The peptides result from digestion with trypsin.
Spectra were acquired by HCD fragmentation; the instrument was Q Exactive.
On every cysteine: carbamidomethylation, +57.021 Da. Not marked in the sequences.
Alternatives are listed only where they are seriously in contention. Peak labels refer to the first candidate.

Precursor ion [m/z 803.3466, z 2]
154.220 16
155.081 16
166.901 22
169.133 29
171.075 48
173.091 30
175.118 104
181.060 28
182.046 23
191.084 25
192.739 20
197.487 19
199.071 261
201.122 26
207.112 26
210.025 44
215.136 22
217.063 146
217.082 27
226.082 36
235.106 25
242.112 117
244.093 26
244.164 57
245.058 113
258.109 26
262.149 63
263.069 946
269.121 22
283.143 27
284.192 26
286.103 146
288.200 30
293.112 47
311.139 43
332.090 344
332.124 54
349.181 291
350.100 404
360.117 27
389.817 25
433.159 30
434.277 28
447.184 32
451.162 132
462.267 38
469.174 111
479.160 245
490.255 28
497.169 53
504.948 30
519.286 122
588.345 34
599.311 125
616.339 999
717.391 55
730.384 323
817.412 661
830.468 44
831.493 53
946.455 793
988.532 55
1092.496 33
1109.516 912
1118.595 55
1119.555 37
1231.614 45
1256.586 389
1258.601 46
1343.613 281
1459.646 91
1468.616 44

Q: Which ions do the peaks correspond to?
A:
616.339 y6
263.069 b2
1109.516 y10
946.455 y9
817.412 y8
350.100 b3
1256.586 y11
332.090 b3-H2O
730.384 y7
349.181 y3
1343.613 y12
199.071 b2-CH4SO
479.160 b4-H2O
286.103 b3-CH4SO
599.311 y6-NH3
519.286 y5
245.058 b2-H2O
469.174 a4
175.118 y1
262.149 y2
497.169 b4
293.112 int YE
311.139 int FY
462.267 y4
1092.496 y10-NH3
217.082 int ES
283.143 int FY-CO
207.112 int SF-CO
201.122 int LS
235.106 int SF
269.121 int NPG
155.081 int PG

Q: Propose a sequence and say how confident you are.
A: M[Oxidation]DSFYESNPGLSSR
Posterior probability: 99%
Competing matches: none